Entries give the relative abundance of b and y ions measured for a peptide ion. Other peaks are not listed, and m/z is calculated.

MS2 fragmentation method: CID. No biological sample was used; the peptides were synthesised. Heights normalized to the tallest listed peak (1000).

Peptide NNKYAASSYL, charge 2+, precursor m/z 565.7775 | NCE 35
229.093 (50) "b2"
295.165 (190) "y2"
296.148 (30) "b5^2"
357.188 (70) "b3"
375.182 (20) "b7^2"
382.197 (130) "y3"
418.698 (60) "b8^2"
451.735 (60) "y8^2"
469.229 (320) "y4"
500.230 (370) "b9^2"
508.756 (90) "y9^2"
520.251 (100) "b4"
540.266 (310) "y5"
591.289 (270) "b5"
611.304 (80) "y6"
662.326 (370) "b6"
749.358 (220) "b7"
774.367 (1000) "y7"
836.390 (250) "b8"
902.462 (130) "y8"
999.453 (120) "b9"

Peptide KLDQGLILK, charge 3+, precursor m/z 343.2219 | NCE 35
147.113 (106) "y1"
187.144 (165) "y3^2"
242.186 (82) "b2"
243.140 (177) "b4^2"
243.686 (47) "y4^2"
260.197 (553) "y2"
272.197 (188) "y5^2"
328.192 (635) "b6^2"
357.213 (82) "b3"
373.281 (1000) "y3"
384.734 (141) "b7^2"
393.740 (47) "y7^2"
441.276 (71) "b8^2"
450.282 (47) "y8^2"
485.272 (82) "b4"
486.365 (141) "y4"
542.293 (294) "b5"
543.386 (224) "y5"
655.377 (106) "b6"

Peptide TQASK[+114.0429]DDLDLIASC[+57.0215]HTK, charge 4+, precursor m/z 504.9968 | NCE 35
230.114 (140) "b2"
248.160 (30) "y2"
301.151 (40) "b3"
315.664 (20) "b5^2"
316.645 (20) "y5^2"
352.163 (30) "y6^2"
373.177 (40) "b6^2"
386.538 (10) "y10^3"
388.183 (20) "b4"
408.705 (50) "y7^2"
424.880 (30) "y11^3"
430.691 (60) "b7^2"
465.247 (50) "y8^2"
487.233 (140) "b8^2"
522.761 (140) "y9^2"
543.935 (70) "y13^3"
545.250 (50) "y4"
572.946 (180) "y14^3"
579.303 (110) "y10^2"
590.609 (180) "b15^3"
596.625 (1000) "y15^3"
601.288 (40) "b10^2"
624.292 (10) "b16^3"
630.321 (30) "b5"
632.282 (60) "y5"
636.816 (130) "y11^2"
639.311 (30) "y16^3"
657.830 (110) "b11^2"
693.349 (20) "b12^2"
694.330 (80) "y12^2"
703.319 (80) "y6"
816.403 (20) "y7"
858.915 (10) "y14^2"

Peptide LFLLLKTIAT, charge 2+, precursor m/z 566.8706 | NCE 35
191.103 (140) "y2"
261.160 (558) "b2"
374.244 (419) "b3"
405.234 (47) "y4"
415.281 (23) "b7^2"
436.794 (140) "y8^2"
471.823 (70) "b8^2"
487.328 (558) "b4"
507.342 (1000) "b9^2"
510.329 (116) "y9^2"
533.329 (604) "y5"
600.412 (488) "b5"
646.413 (744) "y6"
728.507 (140) "b6"
759.497 (512) "y7"
829.555 (93) "b7"
872.582 (930) "y8"
942.639 (582) "b8"
1013.676 (698) "b9"
1019.650 (47) "y9"

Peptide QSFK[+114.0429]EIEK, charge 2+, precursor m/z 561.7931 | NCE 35
216.098 (40) "b2"
276.155 (310) "y2"
363.166 (40) "b3"
367.677 (500) "b5^2"
380.714 (120) "y5^2"
389.239 (870) "y3"
424.219 (510) "b6^2"
454.248 (390) "y6^2"
488.740 (70) "b7^2"
497.764 (130) "y7^2"
518.282 (1000) "y4"
605.304 (40) "b4"
734.347 (270) "b5"
760.420 (360) "y5"
847.431 (50) "b6"
907.488 (160) "y6"
976.473 (150) "b7"
994.520 (40) "y7"

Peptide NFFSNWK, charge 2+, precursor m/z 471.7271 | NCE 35
147.113 (20) "y1"
262.119 (310) "b2"
333.192 (30) "y2"
341.171 (10) "y5^2"
409.187 (130) "b3"
414.706 (120) "y6^2"
447.235 (30) "y3"
534.267 (230) "y4"
681.336 (1000) "y5"
796.341 (30) "b6"
828.404 (20) "y6"

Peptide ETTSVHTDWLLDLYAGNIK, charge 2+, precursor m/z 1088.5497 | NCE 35
374.240 (39) "y3"
431.261 (177) "y4"
502.298 (392) "y5"
503.782 (137) "y9^2"
518.246 (20) "b5"
653.364 (20) "y11^2"
655.305 (235) "b6"
665.362 (431) "y6"
710.877 (39) "y12^2"
756.352 (196) "b7"
761.401 (59) "y13^2"
778.446 (941) "y7"
829.930 (843) "y14^2"
871.379 (431) "b8"
873.423 (39) "b15^2"
879.465 (118) "y15^2"
893.473 (667) "y8"
901.933 (59) "b16^2"
922.981 (216) "y16^2"
958.955 (98) "b17^2"
973.505 (294) "y17^2"
1006.557 (1000) "y9"
1015.497 (353) "b18^2"
1024.028 (157) "y18^2"
1057.458 (529) "b9"
1119.641 (373) "y10"
1170.543 (333) "b10"
1283.627 (353) "b11"
1305.720 (784) "y11"
1398.654 (412) "b12"
1420.747 (510) "y12"
1511.738 (255) "b13"
1521.795 (627) "y13"
1658.854 (745) "y14"
1674.801 (177) "b14"
1745.838 (98) "b15"
1757.922 (20) "y15"
1916.902 (39) "b17"